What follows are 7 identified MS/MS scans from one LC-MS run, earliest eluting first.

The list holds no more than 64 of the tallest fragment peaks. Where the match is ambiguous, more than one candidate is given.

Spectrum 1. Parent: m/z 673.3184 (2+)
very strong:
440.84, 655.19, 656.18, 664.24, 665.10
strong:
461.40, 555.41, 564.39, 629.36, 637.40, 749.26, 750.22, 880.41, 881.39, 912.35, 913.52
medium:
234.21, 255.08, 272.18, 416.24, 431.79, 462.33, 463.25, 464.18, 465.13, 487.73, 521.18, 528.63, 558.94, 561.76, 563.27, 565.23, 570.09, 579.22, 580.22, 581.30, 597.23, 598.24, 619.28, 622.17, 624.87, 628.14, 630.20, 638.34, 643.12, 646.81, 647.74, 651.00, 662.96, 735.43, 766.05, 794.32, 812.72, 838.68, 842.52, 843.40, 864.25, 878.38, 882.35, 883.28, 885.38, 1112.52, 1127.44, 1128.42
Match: AFSQYGEVTESK (very strong, 99%)
Calculated mass: 1344.6198 Da; Precursor mass error: +1.8 ppm; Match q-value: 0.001
Ions assigned:
664.24  parent-H2O++
749.26  y7+
564.39  y10++
912.35  y8+
750.22  y7+ 13C
913.52  y8+ 13C
464.18  y4+
1127.44  y10+
580.22  b5-NH3+
597.23  b5+
579.22  b5-H2O+
882.35  b8+
1128.42  y10+ 13C
563.27  y5+
234.21  y2+
598.24  b5+ 13C
1112.52  b10+
416.24  b4-H2O+
864.25  b8-H2O+
581.30  b5-NH3+ 13C
883.28  b8+ 13C

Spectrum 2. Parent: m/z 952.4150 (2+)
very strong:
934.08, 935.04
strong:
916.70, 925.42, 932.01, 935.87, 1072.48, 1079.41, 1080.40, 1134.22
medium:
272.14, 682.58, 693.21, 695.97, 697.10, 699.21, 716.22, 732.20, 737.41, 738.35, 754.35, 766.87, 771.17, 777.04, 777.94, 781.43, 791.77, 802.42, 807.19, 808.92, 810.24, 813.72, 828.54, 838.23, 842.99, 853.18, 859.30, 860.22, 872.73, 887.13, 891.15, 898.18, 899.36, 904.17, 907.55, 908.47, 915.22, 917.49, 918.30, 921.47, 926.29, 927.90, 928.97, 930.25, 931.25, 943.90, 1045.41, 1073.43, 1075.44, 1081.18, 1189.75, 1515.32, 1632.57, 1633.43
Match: VENSGPWGFAGANDDDPR (strong, 90%)
Calculated mass: 1902.8133 Da; Precursor mass error: +1.1 ppm; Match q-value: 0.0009
Ions assigned:
1134.22  y11+
930.25  y9+
781.43  y15++
1632.57  b16+
802.42  y7+
931.25  y9+ 13C
838.23  y16++
1633.43  b16+ 13C
810.24  b8-NH3+
1045.41  b10+
859.30  y8+
272.14  y2+

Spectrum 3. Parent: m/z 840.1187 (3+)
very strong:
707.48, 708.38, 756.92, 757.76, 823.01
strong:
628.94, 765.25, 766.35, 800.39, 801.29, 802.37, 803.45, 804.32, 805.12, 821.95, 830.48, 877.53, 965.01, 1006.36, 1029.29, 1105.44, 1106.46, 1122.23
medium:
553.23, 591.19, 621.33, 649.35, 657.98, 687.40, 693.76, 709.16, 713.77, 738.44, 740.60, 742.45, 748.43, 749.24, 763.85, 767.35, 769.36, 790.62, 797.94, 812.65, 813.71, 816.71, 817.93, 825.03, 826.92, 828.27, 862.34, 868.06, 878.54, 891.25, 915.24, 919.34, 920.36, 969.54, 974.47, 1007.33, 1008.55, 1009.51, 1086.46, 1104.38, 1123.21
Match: GHKIETVPELPLVVSDNVESVEK (very strong, 99%)
Calculated mass: 2517.3326 Da; Precursor mass error: +0.6 ppm; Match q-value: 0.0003
Ions assigned:
707.48  b13++
756.92  b14++
1105.44  y10+
877.53  y16++
800.39  b15++
1006.36  y9+
1029.29  b19++
765.25  b7+
804.32  y7+
1106.46  y10+ 13C
1122.23  b21++
919.34  y8+
1007.33  y9+ 13C
591.19  y5+
657.98  b12++
1086.46  b10-H2O+
862.34  b8+
920.36  y8+ 13C

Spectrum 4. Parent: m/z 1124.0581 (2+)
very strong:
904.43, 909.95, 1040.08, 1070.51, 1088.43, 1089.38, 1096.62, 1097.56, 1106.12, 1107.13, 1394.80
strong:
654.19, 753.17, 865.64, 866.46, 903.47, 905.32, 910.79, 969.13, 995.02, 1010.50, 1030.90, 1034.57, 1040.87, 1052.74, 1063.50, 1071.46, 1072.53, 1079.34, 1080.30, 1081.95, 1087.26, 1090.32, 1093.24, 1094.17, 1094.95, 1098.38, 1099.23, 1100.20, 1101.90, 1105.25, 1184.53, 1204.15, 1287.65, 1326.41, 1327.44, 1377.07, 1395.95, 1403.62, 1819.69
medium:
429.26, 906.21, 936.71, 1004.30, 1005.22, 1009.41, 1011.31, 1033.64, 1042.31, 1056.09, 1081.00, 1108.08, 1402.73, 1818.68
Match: APPYPGQDSLQQVIVFGDMGK (strong, 90%)
Calculated mass: 2246.1042 Da; Precursor mass error: -1.1 ppm; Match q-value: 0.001
Ions assigned:
1088.43  y20++
909.95  y17++
1040.08  y19++
1093.24  y10+
866.46  y8+
1094.17  y10+ 13C
654.19  y6+
753.17  y7+
1819.69  y17+ 13C
1818.68  y17+
429.26  b4+
1009.41  b10-NH3+

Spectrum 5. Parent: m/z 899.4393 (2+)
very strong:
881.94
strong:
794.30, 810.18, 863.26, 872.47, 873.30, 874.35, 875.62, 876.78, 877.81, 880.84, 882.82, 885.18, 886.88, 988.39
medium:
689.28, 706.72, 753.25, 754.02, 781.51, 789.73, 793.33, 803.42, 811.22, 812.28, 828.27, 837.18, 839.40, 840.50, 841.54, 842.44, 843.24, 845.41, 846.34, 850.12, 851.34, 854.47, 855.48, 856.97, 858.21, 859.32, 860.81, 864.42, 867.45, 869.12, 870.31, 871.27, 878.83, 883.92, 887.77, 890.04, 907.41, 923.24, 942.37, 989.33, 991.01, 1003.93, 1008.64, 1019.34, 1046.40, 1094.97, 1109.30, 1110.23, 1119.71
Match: VIAEYIWIGGSGMDMR (strong, 90%)
Calculated mass: 1796.8590 Da; Precursor mass error: +2.8 ppm; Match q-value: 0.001
Ions assigned:
810.18  y8+
875.62  b7+
876.78  b7+ 13C
988.39  b8+
811.22  y8+ 13C
753.25  y7+
1109.30  y10+
689.28  b6+
989.33  b8+ 13C
923.24  y9+
1110.23  y10+ 13C

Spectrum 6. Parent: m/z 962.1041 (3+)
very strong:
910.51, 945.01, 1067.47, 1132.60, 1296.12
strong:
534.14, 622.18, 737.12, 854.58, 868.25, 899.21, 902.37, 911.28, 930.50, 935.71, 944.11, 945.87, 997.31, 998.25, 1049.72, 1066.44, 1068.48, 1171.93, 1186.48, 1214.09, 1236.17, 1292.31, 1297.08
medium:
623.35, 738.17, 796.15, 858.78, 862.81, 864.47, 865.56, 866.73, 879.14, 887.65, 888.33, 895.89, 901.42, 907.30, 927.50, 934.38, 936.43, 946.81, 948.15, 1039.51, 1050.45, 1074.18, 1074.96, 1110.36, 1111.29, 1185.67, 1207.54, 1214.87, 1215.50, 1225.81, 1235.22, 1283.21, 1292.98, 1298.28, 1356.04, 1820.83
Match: FFYGPDTYFGHEVTLLEMDGQFDR (strong, 90%)
Calculated mass: 2883.2850 Da; Precursor mass error: +1.9 ppm; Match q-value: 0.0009
Ions assigned:
944.11  b16++
622.18  y5+
997.31  y8+
1214.09  y21++
868.25  y7+
737.12  y6+
998.25  y8+ 13C
1215.50  b21-H2O++
1074.96  b18++
1185.67  y20++
1110.36  y9+
623.35  y5+ 13C
1111.29  y9+ 13C
888.33  b15++
738.17  y6+ 13C
1356.04  b23++

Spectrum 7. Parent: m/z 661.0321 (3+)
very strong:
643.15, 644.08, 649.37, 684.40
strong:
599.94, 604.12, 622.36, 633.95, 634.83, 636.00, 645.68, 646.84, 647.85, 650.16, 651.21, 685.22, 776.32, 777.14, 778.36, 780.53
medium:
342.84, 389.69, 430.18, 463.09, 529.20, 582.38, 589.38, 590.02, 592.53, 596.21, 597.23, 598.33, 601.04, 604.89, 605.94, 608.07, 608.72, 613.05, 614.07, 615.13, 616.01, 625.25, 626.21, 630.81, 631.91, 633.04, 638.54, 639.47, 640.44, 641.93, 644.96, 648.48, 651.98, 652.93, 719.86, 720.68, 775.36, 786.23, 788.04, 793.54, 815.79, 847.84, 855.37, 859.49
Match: GDASVLAPTLMAAVPAILDR (strong, 90%)
Calculated mass: 1980.0714 Da; Precursor mass error: +1.5 ppm; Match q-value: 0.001
Ions assigned:
684.40  y6+
649.37  b14++
776.32  y15++
685.22  y6+ 13C
599.94  b13++
719.86  y14++
430.18  b5+

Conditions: Digestion enzyme: trypsin. The experiment used CID for fragmentation. Low-resolution MS/MS; allow 0.5 m/z on fragment masses.